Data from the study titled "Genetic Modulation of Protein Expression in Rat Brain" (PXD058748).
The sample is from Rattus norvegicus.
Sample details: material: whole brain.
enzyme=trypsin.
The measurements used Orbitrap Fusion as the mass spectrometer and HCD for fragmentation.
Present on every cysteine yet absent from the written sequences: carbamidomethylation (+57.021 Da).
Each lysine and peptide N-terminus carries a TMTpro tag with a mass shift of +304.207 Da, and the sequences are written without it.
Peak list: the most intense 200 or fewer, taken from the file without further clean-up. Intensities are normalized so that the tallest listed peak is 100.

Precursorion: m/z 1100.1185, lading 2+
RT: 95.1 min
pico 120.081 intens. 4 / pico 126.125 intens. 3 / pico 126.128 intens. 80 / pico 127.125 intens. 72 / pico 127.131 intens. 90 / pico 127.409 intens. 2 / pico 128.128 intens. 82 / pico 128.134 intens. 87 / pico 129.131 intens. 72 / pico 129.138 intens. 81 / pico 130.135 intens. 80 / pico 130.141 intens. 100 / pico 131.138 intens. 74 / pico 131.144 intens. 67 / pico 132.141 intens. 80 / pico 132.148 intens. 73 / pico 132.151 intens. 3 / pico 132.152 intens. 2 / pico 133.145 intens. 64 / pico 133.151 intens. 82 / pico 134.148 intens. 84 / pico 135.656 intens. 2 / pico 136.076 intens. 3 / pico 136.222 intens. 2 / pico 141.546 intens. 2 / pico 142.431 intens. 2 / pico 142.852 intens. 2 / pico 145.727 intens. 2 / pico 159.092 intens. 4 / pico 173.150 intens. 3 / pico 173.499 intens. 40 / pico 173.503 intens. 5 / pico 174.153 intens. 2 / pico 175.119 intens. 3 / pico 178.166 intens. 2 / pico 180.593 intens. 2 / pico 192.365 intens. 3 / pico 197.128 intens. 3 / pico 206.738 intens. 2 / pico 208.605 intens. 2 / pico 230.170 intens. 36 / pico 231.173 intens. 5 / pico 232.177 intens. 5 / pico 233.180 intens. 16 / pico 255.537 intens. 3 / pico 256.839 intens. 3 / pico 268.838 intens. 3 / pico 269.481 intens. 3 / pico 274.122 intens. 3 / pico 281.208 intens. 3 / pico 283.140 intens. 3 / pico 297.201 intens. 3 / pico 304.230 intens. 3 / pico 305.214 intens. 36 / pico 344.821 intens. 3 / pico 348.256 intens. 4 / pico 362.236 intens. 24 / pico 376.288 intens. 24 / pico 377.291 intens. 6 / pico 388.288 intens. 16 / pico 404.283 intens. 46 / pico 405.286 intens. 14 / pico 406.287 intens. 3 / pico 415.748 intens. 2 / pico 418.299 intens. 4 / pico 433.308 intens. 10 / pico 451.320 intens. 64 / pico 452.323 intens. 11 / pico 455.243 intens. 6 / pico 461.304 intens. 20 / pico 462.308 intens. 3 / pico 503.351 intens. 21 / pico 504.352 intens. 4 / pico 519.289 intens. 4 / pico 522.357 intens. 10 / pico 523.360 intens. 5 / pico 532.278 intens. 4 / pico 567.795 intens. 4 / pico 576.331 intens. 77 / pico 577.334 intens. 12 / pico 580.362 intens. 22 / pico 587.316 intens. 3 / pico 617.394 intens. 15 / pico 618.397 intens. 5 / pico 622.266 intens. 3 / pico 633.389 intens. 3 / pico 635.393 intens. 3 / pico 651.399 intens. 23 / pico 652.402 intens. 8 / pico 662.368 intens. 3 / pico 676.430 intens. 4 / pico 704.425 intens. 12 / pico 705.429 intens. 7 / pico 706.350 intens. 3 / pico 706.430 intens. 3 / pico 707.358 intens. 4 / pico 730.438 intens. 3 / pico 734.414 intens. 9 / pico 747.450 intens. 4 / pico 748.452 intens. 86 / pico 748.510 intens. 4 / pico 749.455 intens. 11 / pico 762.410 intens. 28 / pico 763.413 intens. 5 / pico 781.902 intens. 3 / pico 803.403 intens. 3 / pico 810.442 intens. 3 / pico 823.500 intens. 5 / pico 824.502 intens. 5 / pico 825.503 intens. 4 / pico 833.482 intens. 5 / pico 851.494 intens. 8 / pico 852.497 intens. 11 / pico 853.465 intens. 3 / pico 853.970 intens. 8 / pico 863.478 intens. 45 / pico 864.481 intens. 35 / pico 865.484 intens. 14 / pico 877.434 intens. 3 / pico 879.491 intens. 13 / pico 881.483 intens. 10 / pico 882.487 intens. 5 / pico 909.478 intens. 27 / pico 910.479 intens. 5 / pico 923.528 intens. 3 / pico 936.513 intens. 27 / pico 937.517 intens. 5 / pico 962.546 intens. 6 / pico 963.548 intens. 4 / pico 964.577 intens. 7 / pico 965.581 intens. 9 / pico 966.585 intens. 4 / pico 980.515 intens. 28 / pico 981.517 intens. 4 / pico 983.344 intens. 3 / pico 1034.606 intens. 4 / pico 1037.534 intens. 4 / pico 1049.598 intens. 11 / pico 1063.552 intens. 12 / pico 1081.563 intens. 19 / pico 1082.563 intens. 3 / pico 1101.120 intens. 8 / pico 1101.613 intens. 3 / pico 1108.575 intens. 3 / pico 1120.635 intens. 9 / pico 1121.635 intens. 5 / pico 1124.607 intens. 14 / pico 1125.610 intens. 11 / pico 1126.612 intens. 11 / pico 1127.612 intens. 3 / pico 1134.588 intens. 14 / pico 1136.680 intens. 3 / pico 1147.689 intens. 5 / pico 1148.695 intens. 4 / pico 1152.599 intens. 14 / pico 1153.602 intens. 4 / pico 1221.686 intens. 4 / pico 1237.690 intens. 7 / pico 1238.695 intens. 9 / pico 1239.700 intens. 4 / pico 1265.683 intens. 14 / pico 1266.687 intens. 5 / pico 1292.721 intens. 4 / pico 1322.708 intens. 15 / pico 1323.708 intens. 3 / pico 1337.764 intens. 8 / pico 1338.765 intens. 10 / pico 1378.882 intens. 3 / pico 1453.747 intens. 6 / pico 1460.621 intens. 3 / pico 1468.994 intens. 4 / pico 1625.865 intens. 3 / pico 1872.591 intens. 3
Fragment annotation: {"451.320": "y_1", "522.357": "y_2", "651.399": "y_3", "863.478": "y_5", "962.546": "y_6", "404.283": "b_1", "503.351": "b_2", "617.394": "b_3", "704.425": "b_4", "851.494": "b_5", "964.577": "b_6", "1124.607": "b_7", "1237.690": "b_8", "433.308": "y_1-H2O", "633.389": "y_3-H2O", "833.482": "b_5-H2O", "376.288": "a_1", "676.430": "a_4", "823.500": "a_5", "120.081": "imm F", "305.214": "whole tag", "126.125": "reporter", "126.128": "reporter", "127.125": "reporter", "127.131": "reporter", "128.128": "reporter", "128.134": "reporter", "129.131": "reporter", "129.138": "reporter", "130.135": "reporter", "130.141": "reporter", "131.138": "reporter", "131.144": "reporter", "132.141": "reporter", "132.148": "reporter", "132.151": "reporter", "132.152": "reporter", "133.145": "reporter", "133.151": "reporter", "134.148": "reporter", "377.291": "a_1 isotope", "405.286": "b_1 isotope", "406.287": "b_1 2nd isotope", "452.323": "y_1 isotope", "504.352": "b_2 isotope", "523.360": "y_2 isotope", "618.397": "b_3 isotope", "652.402": "y_3 isotope", "705.429": "b_4 isotope", "706.430": "b_4 2nd isotope", "824.502": "a_5 isotope", "825.503": "a_5 2nd isotope", "864.481": "y_5 isotope", "865.484": "y_5 2nd isotope", "963.548": "y_6 isotope", "1125.610": "b_7 isotope", "1126.612": "b_7 2nd isotope", "1127.612": "b_7 3rd isotope", "1238.695": "b_8 isotope", "1239.700": "b_8 2nd isotope"}
Leading candidate: VVNSFLCLVPDEAK
Assignment confidence: 0.95
Modified residues: only the fixed ones
Molecular formula: C87[13C]14H165N19[15N]4O28S
Precursor error: -1.9 ppm
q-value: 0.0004
Protein: FHF complex subunit HOOK interacting protein 2A (Fhip2a, D4A3I5)
Protein positions: 599-612
Residues whose order the peaks leave open: P10-D11